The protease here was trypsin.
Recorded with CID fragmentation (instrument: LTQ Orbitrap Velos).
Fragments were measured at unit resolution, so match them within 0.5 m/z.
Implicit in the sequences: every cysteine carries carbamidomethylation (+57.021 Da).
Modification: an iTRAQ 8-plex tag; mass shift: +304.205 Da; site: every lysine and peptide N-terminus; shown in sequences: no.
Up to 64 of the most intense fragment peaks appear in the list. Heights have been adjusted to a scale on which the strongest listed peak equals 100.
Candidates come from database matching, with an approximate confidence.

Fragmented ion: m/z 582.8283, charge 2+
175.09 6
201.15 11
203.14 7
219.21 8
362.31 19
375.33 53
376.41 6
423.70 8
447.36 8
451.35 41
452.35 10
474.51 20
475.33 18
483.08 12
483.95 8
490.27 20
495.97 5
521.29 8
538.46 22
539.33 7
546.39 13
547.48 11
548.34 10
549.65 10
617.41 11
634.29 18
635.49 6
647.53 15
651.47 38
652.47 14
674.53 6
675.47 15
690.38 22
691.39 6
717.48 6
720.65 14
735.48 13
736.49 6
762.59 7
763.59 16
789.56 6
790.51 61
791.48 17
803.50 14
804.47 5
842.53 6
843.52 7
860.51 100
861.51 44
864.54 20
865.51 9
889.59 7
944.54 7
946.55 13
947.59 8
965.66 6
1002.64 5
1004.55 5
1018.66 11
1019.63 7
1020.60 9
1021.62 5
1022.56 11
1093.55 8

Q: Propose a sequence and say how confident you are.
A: GLAEDVTR
P(correct): 99%

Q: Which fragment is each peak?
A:
175.09,y_1
362.31,b_1
375.33,y_3
376.41,y_3 M+1
447.36,a_2
475.33,b_2
490.27,y_4
546.39,b_3
675.47,b_4
690.38,y_6
691.39,y_6 M+1
762.59,a_5
790.51,b_5
791.48,b_5 M+1
803.50,y_7
804.47,y_7 M+1
889.59,b_6

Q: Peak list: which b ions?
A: b1, b2, b3, b4, b5 and b6.